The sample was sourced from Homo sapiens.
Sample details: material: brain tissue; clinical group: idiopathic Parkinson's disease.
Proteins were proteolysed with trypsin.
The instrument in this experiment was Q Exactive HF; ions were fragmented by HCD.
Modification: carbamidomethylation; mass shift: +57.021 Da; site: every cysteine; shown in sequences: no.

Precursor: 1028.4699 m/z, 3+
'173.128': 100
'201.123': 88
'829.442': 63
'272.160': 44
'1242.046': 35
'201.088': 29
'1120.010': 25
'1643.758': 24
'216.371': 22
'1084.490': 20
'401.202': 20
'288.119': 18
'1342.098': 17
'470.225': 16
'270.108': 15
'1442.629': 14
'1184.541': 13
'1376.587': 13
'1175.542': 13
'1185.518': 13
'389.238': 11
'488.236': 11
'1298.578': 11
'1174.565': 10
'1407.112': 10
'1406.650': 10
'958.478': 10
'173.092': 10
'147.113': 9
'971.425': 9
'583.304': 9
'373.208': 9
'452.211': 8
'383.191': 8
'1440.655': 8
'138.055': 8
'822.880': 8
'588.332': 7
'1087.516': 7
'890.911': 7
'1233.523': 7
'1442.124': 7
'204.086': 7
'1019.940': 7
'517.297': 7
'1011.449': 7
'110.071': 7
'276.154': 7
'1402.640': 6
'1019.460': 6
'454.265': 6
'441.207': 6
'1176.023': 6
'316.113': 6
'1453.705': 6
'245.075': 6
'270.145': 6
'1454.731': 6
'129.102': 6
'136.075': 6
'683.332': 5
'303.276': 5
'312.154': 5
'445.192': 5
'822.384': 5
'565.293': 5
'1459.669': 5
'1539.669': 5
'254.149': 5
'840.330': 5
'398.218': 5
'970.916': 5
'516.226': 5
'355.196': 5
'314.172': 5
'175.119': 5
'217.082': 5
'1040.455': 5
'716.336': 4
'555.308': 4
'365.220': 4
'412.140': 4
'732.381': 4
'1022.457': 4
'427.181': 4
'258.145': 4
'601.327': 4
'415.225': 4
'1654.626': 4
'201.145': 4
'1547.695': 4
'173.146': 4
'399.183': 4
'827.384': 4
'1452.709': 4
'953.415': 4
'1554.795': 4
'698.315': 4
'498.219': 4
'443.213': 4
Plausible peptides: {"SLAESIDEALNCHPSGPMSEEPGSAQLEK": "near certain, 99%"}
Mods: only the fixed ones | Explained intensity: 77% | Backbone bonds with an ion: 23 of 28 | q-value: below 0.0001 | Protein: IQ motif and SEC7 domain-containing protein 2 (IQSEC2, Q5JU85) | Location: 470-498 | Precursor neutral mass: 3082.388 Da | Residues the ladder does not order: S1-L2, L10-N11, P14-S15, P17-M18, G23-S24
What each peak is:
imm(H)	110.071
y1-18	129.102
y1	147.113
internal AE-28	173.092
a2	173.128
internal AE	201.088
b2	201.123
internal ES	217.082
internal DE	245.075
b3-18	254.149
y2-18	258.145
internal AES-18	270.108
b3	272.160
y2	276.154
internal AES	288.119
internal LAE	314.172
internal DEA	316.113
a4	373.208
b4-18	383.191
y3	389.238
b4	401.202
internal NCH	412.140
y8(2+)	415.225
internal PGSAQ	441.207
internal ESID	445.192
b5-18	470.225
b5	488.236
y4	517.297
b6-18	583.304
y5	588.332
b6	601.327
b7	716.336
y7	732.381
y16(2+)	822.384
y16(2+) 13C	822.880
b8-18	827.384
y8	829.442
y17(2+)	890.911
y9	958.478
y18(2+)	970.916
y18(2+) 13C	971.425
prec-18(3+)	1022.457
y20(2+)	1084.490
y10	1087.516
y21(2+)	1120.010
y11	1174.565
y22-18(2+)	1175.542
y22-17(2+)	1176.023
y22(2+)	1184.541
y23-17(2+)	1233.523
y23(2+)	1242.046
y24(2+)	1298.578
y25(2+)	1342.098
y13	1402.640
b13	1440.655
y27(2+)	1442.124
y14-17	1442.629
y14	1459.669
y16	1643.758